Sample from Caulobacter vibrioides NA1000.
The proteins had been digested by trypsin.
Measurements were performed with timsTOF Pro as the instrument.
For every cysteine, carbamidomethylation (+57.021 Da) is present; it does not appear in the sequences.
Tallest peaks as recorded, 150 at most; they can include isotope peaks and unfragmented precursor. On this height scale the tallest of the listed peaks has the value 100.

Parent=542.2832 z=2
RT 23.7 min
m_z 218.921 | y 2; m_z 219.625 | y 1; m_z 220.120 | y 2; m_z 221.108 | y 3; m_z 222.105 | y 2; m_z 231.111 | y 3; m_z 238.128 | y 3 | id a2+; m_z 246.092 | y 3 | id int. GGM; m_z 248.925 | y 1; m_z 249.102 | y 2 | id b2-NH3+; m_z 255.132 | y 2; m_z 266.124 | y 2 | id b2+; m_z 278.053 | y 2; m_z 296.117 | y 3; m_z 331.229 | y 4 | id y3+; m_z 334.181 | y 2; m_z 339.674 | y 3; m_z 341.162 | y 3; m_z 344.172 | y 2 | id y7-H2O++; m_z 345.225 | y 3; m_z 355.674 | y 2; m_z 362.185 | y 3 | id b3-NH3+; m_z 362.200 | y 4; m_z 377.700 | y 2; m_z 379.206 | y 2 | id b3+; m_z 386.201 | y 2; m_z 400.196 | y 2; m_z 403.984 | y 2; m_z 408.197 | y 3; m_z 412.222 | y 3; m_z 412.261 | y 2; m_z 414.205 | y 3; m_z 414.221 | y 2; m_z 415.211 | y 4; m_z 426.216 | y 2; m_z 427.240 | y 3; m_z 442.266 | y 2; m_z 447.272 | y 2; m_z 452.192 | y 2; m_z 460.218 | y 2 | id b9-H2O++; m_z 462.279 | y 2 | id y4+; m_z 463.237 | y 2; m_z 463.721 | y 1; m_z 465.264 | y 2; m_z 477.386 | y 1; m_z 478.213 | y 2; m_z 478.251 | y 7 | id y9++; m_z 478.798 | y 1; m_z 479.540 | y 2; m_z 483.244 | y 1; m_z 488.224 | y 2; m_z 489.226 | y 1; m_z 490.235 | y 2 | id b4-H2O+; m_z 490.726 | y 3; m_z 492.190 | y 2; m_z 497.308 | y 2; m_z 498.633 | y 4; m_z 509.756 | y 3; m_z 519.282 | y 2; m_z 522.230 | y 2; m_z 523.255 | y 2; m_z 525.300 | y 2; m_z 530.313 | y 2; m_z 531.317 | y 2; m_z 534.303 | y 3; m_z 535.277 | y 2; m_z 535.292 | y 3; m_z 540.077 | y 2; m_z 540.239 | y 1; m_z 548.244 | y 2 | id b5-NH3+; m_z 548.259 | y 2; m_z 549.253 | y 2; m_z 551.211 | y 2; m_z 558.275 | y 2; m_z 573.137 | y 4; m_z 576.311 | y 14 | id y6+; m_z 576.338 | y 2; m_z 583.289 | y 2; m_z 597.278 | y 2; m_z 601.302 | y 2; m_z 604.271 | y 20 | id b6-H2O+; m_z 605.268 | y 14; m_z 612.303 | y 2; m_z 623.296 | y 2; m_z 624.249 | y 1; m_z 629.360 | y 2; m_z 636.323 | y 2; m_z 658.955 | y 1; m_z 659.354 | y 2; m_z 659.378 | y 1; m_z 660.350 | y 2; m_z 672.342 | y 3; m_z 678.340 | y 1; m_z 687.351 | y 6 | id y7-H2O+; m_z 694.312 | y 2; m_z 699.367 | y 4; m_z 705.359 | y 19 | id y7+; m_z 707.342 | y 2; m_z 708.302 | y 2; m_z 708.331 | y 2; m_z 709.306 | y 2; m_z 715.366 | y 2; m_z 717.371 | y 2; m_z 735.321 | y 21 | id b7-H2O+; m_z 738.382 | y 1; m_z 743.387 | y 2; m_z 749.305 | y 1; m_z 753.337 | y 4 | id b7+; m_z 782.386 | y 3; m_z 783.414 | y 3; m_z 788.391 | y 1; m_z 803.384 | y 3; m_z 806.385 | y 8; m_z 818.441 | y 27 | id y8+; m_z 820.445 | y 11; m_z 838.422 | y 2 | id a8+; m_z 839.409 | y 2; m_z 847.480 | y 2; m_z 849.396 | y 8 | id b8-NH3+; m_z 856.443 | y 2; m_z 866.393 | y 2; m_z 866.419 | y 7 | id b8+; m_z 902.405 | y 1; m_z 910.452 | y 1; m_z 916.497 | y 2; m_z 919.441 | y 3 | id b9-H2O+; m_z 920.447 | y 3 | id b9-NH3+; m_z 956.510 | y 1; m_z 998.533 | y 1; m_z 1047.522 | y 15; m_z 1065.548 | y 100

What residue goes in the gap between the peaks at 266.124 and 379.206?
Gap 113.082: leucine or isoleucine (L/I), residue mass 113.084.

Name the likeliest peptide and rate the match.
QHLEGGMLAK (0.99)

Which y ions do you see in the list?
y3, y4, y6, y7, y8 and y9.

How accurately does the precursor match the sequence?
The error is -2.2 ppm relative to the theoretical m/z of 542.2844.